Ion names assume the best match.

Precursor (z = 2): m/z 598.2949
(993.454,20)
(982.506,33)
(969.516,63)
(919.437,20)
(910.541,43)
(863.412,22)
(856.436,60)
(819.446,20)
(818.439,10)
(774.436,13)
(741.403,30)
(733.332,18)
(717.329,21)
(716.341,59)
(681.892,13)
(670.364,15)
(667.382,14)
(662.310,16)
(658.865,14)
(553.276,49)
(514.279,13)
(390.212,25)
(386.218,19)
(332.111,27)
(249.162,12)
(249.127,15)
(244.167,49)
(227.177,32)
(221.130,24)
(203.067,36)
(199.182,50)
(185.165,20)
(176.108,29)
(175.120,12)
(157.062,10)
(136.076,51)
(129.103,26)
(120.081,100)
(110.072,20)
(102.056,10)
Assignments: 175.12 [y1 +R], 733.33 [y7], 919.44 [y9 +SV], 249.16 [a2], 136.08 [imm Y]
Best hit: LYSVAMSPDGR (probable)
Calculated monoisotopic mass: 1194.5703 Da; Error: +4.1 ppm; Explained intensity: 10%; From protein: Peptidase C14 caspase domain-containing protein (C3Y92_11990, A0A4V0YQY3); Precursor neutral mass: 1194.575 Da
Likely also present: SDEFYYGTGR (2+), giving 203.07 [b2], 332.11 [b3], 390.21 [y4], 553.28 [y5], 716.34 [y6]

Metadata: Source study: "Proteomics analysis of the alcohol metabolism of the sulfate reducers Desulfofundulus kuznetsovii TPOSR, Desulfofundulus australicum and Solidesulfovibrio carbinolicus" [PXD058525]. The sample: material: cells; genotype: wild type; treatment: electron donor: ethanol; dose: 20 mM; medium: sulfate basal medium with cobalt and vitamin B12; time: mid-exponential phase. Enzymatic digestion was performed using trypsin. Fragmentation: HCD; instrument: Orbitrap Exploris 480.